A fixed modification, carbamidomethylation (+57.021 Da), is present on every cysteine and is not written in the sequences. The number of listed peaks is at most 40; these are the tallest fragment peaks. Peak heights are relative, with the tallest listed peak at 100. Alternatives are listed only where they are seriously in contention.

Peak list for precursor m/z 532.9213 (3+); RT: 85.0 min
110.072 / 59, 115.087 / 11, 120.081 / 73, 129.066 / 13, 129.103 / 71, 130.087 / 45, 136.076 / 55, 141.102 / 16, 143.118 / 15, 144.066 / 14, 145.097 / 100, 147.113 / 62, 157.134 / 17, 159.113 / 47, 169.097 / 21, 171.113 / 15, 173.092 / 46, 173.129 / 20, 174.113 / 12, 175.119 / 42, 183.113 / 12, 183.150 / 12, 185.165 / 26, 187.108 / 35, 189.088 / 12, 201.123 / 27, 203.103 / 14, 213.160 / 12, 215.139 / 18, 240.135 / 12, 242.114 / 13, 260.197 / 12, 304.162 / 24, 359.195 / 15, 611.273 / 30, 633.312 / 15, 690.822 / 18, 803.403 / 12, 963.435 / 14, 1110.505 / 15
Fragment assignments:
Imm-H 110.07
Imm-F 120.08
y1-H2O 129.10
y1-NH3 130.09
a2 145.10
y1 147.11
internal SV-CO 159.11
internal SV-H2O 169.10
b2 173.09
internal SV 187.11
b3-H2O 242.11
y2 260.20
b4 359.20
y10-NH3^2 611.27
y7 803.40
y8 963.44
y9 1110.51
Matches:
- TASVQFCSHDGFLK (99%)
Elemental formula: C70H105N19O22S | Matched intensity: 61% | Bonds covered: 7 of 13 | Measured neutral mass: 1595.742 Da | Cleavage: one end was not made by the enzyme | Residues whose order the peaks leave open: T1-A2, S3-V4, S8-F12

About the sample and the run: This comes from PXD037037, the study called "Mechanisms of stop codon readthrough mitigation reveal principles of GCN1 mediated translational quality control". The study's record names Caenorhabditis elegans and Homo sapiens. Digestion was done with trypsin. Peptides were fragmented with HCD and the spectra were recorded on Q Exactive HF.